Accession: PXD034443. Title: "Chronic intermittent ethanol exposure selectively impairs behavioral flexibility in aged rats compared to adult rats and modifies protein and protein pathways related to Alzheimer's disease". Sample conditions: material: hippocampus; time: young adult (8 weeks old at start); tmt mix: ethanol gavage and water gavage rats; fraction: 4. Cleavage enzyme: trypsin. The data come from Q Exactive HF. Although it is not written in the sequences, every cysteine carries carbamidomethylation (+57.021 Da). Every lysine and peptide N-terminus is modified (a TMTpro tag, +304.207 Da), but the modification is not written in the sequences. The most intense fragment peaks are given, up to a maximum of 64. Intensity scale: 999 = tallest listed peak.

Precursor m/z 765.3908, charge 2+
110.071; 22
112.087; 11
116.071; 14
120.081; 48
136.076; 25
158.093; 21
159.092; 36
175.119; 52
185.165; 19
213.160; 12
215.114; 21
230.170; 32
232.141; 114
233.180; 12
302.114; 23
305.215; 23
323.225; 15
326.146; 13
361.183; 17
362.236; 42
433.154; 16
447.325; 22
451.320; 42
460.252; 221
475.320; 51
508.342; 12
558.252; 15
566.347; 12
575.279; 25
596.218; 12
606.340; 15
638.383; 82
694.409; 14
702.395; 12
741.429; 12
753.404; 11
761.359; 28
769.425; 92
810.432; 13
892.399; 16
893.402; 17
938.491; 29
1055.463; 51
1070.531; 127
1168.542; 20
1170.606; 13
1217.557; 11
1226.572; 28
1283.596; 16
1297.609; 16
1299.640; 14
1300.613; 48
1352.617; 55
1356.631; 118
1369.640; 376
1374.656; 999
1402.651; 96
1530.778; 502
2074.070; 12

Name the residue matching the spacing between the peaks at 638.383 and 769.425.
A gap of 131.042 fits methionine (M), residue mass 131.040.

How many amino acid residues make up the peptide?
10 residues in total.

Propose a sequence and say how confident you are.
GIYMWDVEGR
Assignment confidence: 99%

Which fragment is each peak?
112.087 [imm(R-NH3)], 136.076 [imm(Y)], 158.093 [y1-NH3+], 159.092 [imm(W)], 175.119 [y1+], 215.114 [y2-NH3+], 232.141 [y2+], 305.215 [cleaved tag], 361.183 [y3+], 362.236 [b1+], 433.154 [int. MWD], 447.325 [a2+], 460.252 [y4+], 475.320 [b2+], 558.252 [y5-NH3+], 575.279 [y5+], 596.218 [int. YMWD], 638.383 [b3+], 741.429 [a4+], 761.359 [y6+], 769.425 [b4+], 892.399 [y7+], 893.402 [y7+ isotope], 1055.463 [y8+], 1070.531 [b6+], 1168.542 [y9+]

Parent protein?
Ornithine aminotransferase, mitochondrial (Oat, P04182), residues 67 to 76.

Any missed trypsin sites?
The peptide contains none.